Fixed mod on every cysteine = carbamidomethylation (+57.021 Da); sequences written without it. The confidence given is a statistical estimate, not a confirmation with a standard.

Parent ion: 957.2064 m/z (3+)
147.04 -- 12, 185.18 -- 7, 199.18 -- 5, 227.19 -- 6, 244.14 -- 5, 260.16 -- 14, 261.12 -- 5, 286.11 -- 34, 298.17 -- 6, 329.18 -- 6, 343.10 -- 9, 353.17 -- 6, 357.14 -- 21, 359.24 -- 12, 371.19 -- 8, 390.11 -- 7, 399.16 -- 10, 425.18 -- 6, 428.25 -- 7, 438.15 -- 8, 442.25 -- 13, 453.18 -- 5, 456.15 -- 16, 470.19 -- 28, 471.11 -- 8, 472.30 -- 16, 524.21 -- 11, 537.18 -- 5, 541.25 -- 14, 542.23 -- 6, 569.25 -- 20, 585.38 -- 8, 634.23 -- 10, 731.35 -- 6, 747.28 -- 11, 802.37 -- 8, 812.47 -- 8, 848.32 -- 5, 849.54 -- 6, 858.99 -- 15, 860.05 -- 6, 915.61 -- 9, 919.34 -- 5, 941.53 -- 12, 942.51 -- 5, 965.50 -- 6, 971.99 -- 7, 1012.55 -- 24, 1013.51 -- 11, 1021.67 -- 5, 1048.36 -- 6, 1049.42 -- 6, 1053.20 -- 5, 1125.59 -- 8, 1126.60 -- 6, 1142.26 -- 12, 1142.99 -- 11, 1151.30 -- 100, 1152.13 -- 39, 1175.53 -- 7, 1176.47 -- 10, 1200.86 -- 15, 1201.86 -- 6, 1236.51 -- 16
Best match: GDLIAVPVGNHEITAEQLAENILLVIK - confident
Mods: none | Molecular formula: C129H217N33O40 | Calculated mass: 2868.5961 Da | Bond coverage: 14 of 26 | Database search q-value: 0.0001 | Protein: Ribosomal L1 domain-containing protein CG13096 (CG13096, Q9VLK2) | Protein positions: 454-480 | Organism: Drosophila melanogaster
Matched peaks: y21++ (1151.30) | b3+ (286.11) | b5+ (470.19) | y9+ (1012.55) | b6+ (569.25) | y23++ (1236.51) | y4+ (472.30) | y22++ (1200.86) | y2+ (260.16) | a6+ (541.25) | a5+ (442.25) | y3+ (359.24) | y1+ (147.04) | y21-H2O++ (1142.26) | y8+ (941.53) | y9+ isotope (1013.51) | b22++ (1142.99) | b4+ (399.16) | y7+ (812.47) | y5+ (585.38) | b5+ isotope (471.11) | y10+ (1125.59) | a4+ (371.19) | y10+ isotope (1126.60) | y19++ (1053.20) | b10-NH3+ (919.34) | y8+ isotope (942.51)

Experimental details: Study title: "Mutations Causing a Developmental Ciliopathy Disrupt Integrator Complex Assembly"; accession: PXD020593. Species listed for the study: Drosophila melanogaster and Homo sapiens. The study identifies INTS13 germline variants in families with an oral-facial-digital ciliopathy and tests how they affect Integrator complex assembly. These runs are affinity pull-downs from nuclear extracts of S2 cells expressing tagged wild-type INTS13, the two patient-derived INTS13 variants, or INTS15, compared with control pull-downs, to identify co-purifying Integrator subunits. Conditions of this sample: strain: S2. The sample was digested using trypsin. Spectrometer: Orbitrap Fusion. Fragment m/z values are accurate only to about 0.5.